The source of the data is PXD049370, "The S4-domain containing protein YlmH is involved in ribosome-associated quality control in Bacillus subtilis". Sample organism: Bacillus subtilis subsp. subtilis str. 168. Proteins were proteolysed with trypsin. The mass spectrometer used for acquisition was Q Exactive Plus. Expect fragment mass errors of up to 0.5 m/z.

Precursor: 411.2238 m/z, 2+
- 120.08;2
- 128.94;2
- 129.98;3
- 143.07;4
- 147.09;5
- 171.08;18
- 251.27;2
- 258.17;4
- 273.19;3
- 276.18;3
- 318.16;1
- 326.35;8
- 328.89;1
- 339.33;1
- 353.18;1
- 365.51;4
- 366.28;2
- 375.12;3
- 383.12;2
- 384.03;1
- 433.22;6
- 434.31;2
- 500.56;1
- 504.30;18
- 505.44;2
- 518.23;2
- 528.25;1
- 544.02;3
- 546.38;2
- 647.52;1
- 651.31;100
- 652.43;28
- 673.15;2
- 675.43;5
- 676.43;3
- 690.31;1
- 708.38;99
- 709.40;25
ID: LGFDIEK (prob. 0.99)
Mods: none; Error: -0.0 ppm; Intensity explained: 89%; Backbone bonds with an ion: 6 of 6; Protein: Uncharacterized protein YqjY (yqjY, P54562); Protein positions: 122-128; Taxon: Bacillus subtilis; Precursor neutral mass: 820.433 Da; Residues whose order the peaks leave open: none
Assigned peaks: 120.08 is immonium F; 143.07 is a2; 147.09 is y1; 171.08 is b2; 258.17 is y2-H2O; 276.18 is y2; 326.35 is y5++; 433.22 is b4; 434.31 is b4 isotope; 504.30 is y4; 505.44 is y4 isotope; 651.31 is y5; 652.43 is y5 isotope; 675.43 is b6; 676.43 is b6 isotope; 708.38 is y6; 709.40 is y6 isotope